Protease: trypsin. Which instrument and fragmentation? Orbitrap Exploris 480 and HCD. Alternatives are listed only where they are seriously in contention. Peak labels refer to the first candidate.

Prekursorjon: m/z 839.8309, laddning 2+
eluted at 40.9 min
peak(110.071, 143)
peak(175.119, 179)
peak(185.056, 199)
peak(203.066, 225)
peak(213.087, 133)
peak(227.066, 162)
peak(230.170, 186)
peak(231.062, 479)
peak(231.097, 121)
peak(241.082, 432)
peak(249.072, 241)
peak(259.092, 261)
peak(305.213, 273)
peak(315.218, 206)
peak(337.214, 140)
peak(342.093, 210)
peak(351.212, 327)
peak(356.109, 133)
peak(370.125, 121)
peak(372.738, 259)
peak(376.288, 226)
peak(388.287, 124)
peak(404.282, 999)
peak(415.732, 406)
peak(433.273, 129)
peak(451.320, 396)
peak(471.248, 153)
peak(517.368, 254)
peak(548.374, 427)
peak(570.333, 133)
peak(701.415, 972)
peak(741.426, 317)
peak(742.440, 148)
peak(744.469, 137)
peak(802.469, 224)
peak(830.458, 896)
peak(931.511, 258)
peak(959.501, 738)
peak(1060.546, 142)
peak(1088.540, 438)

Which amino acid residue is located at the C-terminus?
The residue is aspartate (D).

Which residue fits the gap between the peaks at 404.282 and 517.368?
Observed 113.086, residue mass 113.084, matched to leucine or isoleucine (L/I).

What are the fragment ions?
mz,ion
231.062,y_2-H2O
231.097,internal-EE-CO
241.082,internal-EE-H2O
249.072,y_2
259.092,internal-EE
305.213,tag ion
376.288,a_1
404.282,b_1
517.368,b_2
701.415,b_4-H3PO4
830.458,b_5-H3PO4
959.501,b_6-H3PO4
1088.540,b_7-H3PO4

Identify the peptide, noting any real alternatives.
#1 [TMTpro]-VIS[Phospho]DEEEEDDD: 0.99